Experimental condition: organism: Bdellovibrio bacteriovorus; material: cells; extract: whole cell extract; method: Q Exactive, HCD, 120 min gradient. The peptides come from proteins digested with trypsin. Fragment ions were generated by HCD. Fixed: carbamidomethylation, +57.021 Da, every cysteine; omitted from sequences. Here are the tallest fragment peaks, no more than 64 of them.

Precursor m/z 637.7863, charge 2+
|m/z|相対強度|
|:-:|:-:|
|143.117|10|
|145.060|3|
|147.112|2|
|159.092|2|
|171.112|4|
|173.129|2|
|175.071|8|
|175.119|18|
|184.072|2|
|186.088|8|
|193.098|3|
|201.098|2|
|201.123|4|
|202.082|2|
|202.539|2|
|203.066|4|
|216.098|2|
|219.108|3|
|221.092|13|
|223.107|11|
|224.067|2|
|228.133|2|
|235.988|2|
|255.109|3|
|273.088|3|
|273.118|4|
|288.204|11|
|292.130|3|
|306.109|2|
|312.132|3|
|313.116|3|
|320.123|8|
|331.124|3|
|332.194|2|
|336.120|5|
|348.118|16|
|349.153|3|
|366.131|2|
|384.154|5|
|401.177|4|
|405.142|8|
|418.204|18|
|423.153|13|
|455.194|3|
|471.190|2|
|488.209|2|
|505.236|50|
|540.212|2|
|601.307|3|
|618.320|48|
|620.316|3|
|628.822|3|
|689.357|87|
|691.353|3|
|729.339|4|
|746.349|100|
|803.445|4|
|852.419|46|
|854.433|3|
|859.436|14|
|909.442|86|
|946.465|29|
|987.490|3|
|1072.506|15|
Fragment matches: {"175.12": "y1 +R", "418.20": "y4 +GGE", "505.24": "y5 +S", "618.32": "y6 +L", "689.36": "y7 +A", "852.42": "y8 +Y", "909.44": "y9 +G", "1072.51": "y10 +Y", "203.07": "b2 +DS", "366.13": "b3 +Y", "423.15": "b4 +G", "401.18": "y4-NH3", "488.21": "y5-NH3", "348.12": "b3-H2O", "405.14": "b4-H2O", "175.07": "a2", "145.06": "int(SG)", "173.13": "int(LS-CO)", "184.07": "int(SGG-H2O)", "193.10": "int(YG-CO)", "201.12": "int(LS)", "202.08": "int(SGG)", "221.09": "int(YG)", "292.13": "int(GYA)", "331.12": "int(SGGE)", "384.15": "int(YGY)", "455.19": "int(YGYA)", "471.19": "int(SYGY)"}
Candidates, best first:
  DSYGYALSGGER (prob. 0.99)
PTMs: none | Formula: C54H79N15O21 | Explained intensity: 64% | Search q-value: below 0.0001 | Observed mass: 1273.558 Da | Order not fixed by the main ion series: D1-S2, G9-E11